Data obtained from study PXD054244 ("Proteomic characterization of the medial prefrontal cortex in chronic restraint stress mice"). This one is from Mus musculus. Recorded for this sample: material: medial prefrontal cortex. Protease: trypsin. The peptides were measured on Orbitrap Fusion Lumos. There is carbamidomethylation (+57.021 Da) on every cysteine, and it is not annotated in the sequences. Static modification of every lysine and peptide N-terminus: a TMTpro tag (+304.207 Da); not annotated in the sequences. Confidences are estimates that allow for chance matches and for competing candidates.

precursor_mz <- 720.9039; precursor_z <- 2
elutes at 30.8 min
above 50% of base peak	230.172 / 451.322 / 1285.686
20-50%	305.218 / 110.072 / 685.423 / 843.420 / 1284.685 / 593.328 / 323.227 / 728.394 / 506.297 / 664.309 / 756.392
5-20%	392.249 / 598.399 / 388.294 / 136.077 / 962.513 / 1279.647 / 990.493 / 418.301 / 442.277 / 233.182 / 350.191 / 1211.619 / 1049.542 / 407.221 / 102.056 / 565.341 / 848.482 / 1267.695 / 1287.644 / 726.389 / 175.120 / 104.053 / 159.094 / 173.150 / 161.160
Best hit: SNSYSFK
Confidence: 99%
Calculated mass: 1439.7906 Da
Precursor error: +1.9 ppm
Explained intensity: 45%
Neutral mass: 1439.793 Da
Stretches of unproven order: none
Fragment ions: imm(Y) (136.077) | whole tag (305.218) | b1 (392.249) | y1 (451.322) | b2 (506.297) | a3 (565.341) | b3 (593.328) | y2 (598.399) | y3 (685.423) | a4 (728.394) | b4 (756.392) | b5 (843.420) | y4 (848.482) | b6 (990.493) | y6 (1049.542)